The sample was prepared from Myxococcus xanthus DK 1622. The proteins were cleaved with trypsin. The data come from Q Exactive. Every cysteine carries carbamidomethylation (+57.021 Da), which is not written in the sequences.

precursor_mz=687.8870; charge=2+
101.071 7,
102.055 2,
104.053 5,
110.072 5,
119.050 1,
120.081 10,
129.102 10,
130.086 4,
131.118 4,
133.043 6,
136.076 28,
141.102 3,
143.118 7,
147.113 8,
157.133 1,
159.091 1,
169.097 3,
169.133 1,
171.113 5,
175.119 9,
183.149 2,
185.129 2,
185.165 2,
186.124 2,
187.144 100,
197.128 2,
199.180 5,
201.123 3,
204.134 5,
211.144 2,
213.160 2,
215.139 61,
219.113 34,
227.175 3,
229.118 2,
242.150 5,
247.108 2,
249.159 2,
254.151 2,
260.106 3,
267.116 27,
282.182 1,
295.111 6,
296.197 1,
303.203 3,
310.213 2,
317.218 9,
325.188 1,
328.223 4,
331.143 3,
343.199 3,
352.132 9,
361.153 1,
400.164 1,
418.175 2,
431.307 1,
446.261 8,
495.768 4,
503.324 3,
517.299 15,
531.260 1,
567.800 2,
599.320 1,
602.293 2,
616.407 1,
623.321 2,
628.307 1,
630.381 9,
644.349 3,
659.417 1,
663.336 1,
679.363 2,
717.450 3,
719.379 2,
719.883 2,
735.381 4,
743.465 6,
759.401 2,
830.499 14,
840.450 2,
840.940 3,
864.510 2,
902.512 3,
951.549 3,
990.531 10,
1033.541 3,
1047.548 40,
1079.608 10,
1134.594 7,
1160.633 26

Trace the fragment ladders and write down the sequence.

The uncharged mass of the precursor at m/z 687.8870 (2+) is 1373.759 Da.

y ions, from the C-terminus, starting at water plus a proton (19.018):
y1 147.113: +128.095 = K
y3 317.218: +170.105 = a gap that may be A + V, or G + L/I (this step gives no order)
y4 446.261: +129.043 = E
y5 517.299: +71.038 = A
y6 630.381: +113.082 = L/I
y7 743.465: +113.084 = L/I
y8 830.499: +87.034 = S
y9 990.531: +160.032 = C(+57.02)
y10 1047.548: +57.017 = G
y11 1160.633: +113.085 = L/I
The last y ion falls 214.13 short of MH+, which corresponds to a gap that may be L/I + T (this step gives no order)

b ladder from the N-terminus, baseline proton = 1.007:
b2 215.139: +214.132 = a gap that may be L/I + T (this step gives no order)
b3 328.223: +113.084 = L/I

Together the steps give [gap 214.132]LGCSLLAE[gap 170.105]K, with each open stretch written as its mass. Mass does not tell L from I, so L stands for either.

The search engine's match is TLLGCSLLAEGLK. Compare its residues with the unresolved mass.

214.132 = TL (calculated 214.132)
170.105 = GL (calculated 170.106)
Calculated mass 1373.759 Da; observed 1373.759 Da.

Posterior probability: 98%
Assignments: 102.055 [immonium E], 129.102 [y1-H2O], 130.086 [y1-NH3], 133.043 [immonium C(cam)], 143.118 [LG-CO internal], 147.113 [y1], 157.133 [LA-CO internal], 171.113 [LG internal], 185.129 [LA internal], 187.144 [a2], 197.128 [b2-H2O], 199.180 [LL-CO internal], 201.123 [SL internal], 215.139 [b2], 227.175 [LL internal], 310.213 [b3-H2O], 317.218 [y3], 328.223 [b3], 331.143 [LGC internal], 361.153 [CSL internal], 418.175 [LGCS internal], 446.261 [y4], 495.768 [y9++], 517.299 [y5], 630.381 [y6], 743.465 [y7], 830.499 [y8], 990.531 [y9], 1047.548 [y10], 1160.633 [y11]
Likely co-fragmented peptide: YMGASFTLSLVGK (2+, m/z 687.36): 204.134 [y2], 295.111 [b2], 303.203 [y3], 352.132 [b3], 616.407 [y6], 717.450 [y7], 951.549 [y9], 1079.608 [y11]